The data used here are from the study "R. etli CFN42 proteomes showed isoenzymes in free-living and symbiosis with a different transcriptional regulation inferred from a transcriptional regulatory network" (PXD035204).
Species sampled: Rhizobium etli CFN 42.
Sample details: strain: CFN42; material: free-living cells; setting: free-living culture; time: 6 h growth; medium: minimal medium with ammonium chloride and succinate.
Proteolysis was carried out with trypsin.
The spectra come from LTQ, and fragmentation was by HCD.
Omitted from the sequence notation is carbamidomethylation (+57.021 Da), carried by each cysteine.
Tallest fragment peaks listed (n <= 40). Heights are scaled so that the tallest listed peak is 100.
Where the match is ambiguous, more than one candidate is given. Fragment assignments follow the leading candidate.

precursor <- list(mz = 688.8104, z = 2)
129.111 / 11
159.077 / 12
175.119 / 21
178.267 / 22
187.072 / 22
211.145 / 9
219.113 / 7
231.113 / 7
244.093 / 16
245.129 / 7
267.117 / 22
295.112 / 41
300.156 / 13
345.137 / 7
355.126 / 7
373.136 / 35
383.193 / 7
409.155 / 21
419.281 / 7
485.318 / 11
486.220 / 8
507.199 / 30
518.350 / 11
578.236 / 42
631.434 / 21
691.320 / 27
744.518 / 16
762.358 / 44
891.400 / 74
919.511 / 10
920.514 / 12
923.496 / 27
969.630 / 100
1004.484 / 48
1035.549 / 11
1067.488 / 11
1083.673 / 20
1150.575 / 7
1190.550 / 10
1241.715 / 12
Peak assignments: y1 +R 175.119, y4 +GCD 507.199, y5 +A 578.236, y6 +L 691.320, y7 +A 762.358, y8 +E 891.400, y9 +I 1004.484, y11 +GE 1190.550, b2 +N(deam)A 187.072, b3 +G 244.093, b4 +E 373.136, b5 +I 486.220, b4-18 355.126, a2 159.077, internal GEI 300.156
Call: N(deam)AGEIEALAGCDR (prob. 0.98)
PTMs: deamidation on N1
Theoretical neutral mass: 1375.6038 Da
Mass error: +1.8 ppm
Share of listed intensity explained: 48%
Bonds covered: 9 of 12
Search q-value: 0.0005
Source protein: Transaldolase (tal, Q2K414)
Location: 228-240
Protein's organism: Rhizobium etli
Measured neutral mass: 1375.606 Da